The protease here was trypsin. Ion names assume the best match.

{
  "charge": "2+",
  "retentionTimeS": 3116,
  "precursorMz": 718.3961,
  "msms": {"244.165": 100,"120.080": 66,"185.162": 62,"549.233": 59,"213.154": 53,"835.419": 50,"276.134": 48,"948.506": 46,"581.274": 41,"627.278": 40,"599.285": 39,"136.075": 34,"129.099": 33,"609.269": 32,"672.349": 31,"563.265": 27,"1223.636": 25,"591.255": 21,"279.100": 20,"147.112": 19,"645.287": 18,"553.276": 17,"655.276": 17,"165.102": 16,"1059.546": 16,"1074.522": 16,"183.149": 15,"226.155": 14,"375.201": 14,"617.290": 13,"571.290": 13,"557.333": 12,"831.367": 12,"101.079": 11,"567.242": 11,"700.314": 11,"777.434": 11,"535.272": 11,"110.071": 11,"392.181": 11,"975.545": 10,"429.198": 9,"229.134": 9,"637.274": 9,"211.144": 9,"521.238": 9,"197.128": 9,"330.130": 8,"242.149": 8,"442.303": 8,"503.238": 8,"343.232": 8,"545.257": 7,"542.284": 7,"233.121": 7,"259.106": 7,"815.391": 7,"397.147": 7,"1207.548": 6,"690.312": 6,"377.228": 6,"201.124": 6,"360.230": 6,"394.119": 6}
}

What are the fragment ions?
147.112: y1 +K; 244.165: y2 +P; 343.232: y3 +V; 442.303: y4 +V; 557.333: y5 +D; 672.349: y6 +N[Deamidated]; 835.419: y7 +Y; 948.506: y8 +L; 1223.636: y10 +FQ; 360.230: b3 +IVF; 226.155: y2-H2O; 1059.546: y9-NH3; 185.162: a2; 330.130: int(N[Deamidated]DV); 375.201: int(VFQ); 392.181: int(LYN[Deamidated]); 429.198: int(N[Deamidated]DVV); 120.080: imm F; 136.075: imm Y

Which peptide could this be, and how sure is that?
{"IVFQLYN[Deamidated]DVVPK": "near certain, 99%"}

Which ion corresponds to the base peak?
It is y2 at m/z 244.165: the last 2 residues (PK), charge 1+.

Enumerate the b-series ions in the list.
b3.

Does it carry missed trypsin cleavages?
None were missed.